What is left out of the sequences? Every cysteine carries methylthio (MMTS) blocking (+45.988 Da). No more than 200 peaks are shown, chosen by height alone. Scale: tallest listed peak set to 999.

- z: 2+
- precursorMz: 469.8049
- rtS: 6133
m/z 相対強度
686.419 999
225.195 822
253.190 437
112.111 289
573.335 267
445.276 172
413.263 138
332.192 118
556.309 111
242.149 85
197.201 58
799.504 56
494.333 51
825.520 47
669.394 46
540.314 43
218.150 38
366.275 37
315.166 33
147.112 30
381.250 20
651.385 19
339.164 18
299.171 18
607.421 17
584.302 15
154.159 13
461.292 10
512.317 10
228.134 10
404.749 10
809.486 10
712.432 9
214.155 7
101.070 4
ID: [Delta:H(2)C(2)]-ILIQLNAK [0.70]
Observed mass: 937.595 Da
Labelled peaks:
y1 147.112
y2 218.150
y3 332.192
y4 445.276
y5 573.335
y6 686.419
y7 799.504
b2 253.190
b3 366.275
b4 494.333
b5 607.421
y3-NH3 315.166
y5-NH3 556.309
y6-NH3 669.394
a1 112.111
a2 225.195
prec-NH3++ 461.292
int IQ-CO 214.155
int LN 228.134
int IQ 242.149
int LNA 299.171
imm(Q) 101.070

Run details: The enzyme used for digestion was trypsin. MS used: LTQ Orbitrap Elite.